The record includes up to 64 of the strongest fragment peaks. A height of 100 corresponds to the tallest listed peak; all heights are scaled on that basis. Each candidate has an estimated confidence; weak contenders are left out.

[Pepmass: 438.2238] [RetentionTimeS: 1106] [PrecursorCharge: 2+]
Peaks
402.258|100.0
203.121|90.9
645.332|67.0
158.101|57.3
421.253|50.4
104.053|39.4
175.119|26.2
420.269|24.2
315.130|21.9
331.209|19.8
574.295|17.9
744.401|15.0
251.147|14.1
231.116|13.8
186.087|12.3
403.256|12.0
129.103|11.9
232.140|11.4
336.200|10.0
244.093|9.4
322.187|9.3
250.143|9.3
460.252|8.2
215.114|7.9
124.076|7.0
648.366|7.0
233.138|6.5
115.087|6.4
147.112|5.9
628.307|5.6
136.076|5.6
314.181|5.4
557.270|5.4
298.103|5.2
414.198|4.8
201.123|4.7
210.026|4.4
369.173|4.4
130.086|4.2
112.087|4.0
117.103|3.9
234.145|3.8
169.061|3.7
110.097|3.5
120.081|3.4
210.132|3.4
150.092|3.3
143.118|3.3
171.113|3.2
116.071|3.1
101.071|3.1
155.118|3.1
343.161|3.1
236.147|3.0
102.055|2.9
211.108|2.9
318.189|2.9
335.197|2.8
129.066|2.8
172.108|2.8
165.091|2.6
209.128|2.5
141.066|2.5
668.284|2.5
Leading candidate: MVANEVGR
Conf.: 99%
Next best: none
Precursor error: -0.0 ppm; Cleavages seen: 7 of 7; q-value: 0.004; Species: Drosophila melanogaster; Stretches of unproven order: none
Assignments: 102.06 is imm E, 104.05 is imm M, 112.09 is imm R-NH3, 143.12 is internal-VA-CO, 171.11 is internal-VA, 175.12 is y1, 186.09 is internal-AN, 203.12 is a2, 215.11 is y2-NH3, 231.12 is b2, 232.14 is y2, 244.09 is internal-NE, 314.18 is y3-NH3, 315.13 is internal-ANE, 331.21 is y3, 343.16 is internal-NEV, 414.20 is internal-VANE, 460.25 is y4, 557.27 is y5-NH3, 574.30 is y5, 628.31 is y6-NH3, 645.33 is y6, 744.40 is y7

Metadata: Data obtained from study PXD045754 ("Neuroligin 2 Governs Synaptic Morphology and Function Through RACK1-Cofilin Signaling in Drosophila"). Source organism: Drosophila melanogaster. Recorded for this sample: extract: affinity pull-down. The peptides come from proteins digested with trypsin. For these measurements the instrument was Q Exactive and fragmentation was done by HCD.